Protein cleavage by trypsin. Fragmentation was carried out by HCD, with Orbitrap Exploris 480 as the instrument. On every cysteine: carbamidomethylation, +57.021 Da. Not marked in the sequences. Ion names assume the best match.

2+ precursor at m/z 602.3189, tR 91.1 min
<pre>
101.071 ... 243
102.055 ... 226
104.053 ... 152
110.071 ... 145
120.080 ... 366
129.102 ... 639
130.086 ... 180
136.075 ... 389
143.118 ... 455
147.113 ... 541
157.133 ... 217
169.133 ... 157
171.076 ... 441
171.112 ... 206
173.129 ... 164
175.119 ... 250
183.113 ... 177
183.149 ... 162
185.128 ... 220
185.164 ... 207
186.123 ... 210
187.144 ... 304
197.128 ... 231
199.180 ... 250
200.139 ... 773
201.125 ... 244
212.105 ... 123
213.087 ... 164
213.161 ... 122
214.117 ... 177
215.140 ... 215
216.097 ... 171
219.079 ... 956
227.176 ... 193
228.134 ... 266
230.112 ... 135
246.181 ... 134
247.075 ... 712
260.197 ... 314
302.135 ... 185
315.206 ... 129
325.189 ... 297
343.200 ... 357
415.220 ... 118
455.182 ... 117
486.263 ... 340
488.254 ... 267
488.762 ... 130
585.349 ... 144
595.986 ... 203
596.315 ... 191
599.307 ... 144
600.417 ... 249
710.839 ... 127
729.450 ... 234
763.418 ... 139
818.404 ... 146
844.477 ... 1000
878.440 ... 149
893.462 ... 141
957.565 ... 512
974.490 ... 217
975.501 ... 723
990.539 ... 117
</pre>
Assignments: 844.477 -> y8 | 219.079 -> a2 | 247.075 -> b2 | 129.102 -> y1-H2O | 147.113 -> y1 | 957.565 -> y9 | 729.450 -> y7 | 102.055 -> Imm-E | 130.086 -> y1-NH3 | 104.053 -> Imm-M | 246.181 -> y2
Ranked matches:
1. DMIDEGLAIVK (confident)
Share of listed intensity explained: 30%; Bonds covered: 5 of 10; Measured neutral mass: 1202.623 Da